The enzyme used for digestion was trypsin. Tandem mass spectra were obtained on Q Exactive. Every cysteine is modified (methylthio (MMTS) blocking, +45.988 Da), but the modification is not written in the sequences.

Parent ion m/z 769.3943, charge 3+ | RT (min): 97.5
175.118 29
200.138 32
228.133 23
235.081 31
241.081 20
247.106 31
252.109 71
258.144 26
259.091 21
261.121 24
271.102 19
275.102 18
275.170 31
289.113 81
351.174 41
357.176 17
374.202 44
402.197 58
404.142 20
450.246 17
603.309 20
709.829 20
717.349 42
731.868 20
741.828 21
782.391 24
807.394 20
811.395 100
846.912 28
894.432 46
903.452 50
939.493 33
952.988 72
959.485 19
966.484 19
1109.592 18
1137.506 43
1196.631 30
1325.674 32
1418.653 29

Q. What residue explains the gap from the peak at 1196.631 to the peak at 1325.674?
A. Gap: 129.043 | Match: glutamate (E) | Residue mass: 129.043

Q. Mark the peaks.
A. 811.395 y6; 289.113 b3; 952.988 y16++; 402.197 b4; 903.452 y15++; 374.202 a4; 939.493 y7; 1325.674 y11; 200.138 int(NI-CO); 275.170 y2; 1196.631 y10; 846.912 y14++; 258.144 y2-NH3; 261.121 a3; 782.391 y13++; 228.133 int(NI); 731.868 y12++; 271.102 b3-H2O; 1109.592 y9

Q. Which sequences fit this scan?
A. {"SSNIVLETHESGIKPYFEQK": "99%"}